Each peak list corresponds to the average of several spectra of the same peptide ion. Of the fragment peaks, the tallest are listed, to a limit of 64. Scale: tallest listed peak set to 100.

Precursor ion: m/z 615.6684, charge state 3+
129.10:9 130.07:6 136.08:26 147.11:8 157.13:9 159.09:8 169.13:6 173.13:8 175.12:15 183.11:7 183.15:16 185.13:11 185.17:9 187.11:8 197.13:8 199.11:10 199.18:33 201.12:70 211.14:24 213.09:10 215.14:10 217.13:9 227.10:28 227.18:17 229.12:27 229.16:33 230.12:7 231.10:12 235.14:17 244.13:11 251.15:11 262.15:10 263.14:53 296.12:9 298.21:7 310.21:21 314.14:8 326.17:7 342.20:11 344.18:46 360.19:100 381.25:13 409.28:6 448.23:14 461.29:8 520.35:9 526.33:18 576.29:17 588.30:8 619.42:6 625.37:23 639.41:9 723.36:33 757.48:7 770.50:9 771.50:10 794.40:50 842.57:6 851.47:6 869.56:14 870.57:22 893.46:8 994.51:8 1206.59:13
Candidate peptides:
1) LIADILPDTVAFQWSR [confident, 99%]
Modifications: none; Elemental formula: C86H133N21O24; Backbone bonds with an ion: 11 of 15; Order not fixed by the main ion series: D4-I5, P7-D8, W14-S15
Explained peaks: y6 at 794.40, a2 at 199.18, y5 at 723.36, b5 at 526.33, b2 at 227.18, y4 at 576.29, y1 at 175.12, y3 at 448.23, y10 at 1206.59, int. DIL at 342.20, int. PDT-H2O at 296.12, b6 at 639.41, y7 at 893.46, y8 at 994.51, int. PDT at 314.14, immonium W at 159.09, b3 at 298.21, int. LPD at 326.17

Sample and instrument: The sample was prepared from Escherichia coli. Fragmentation: HCD.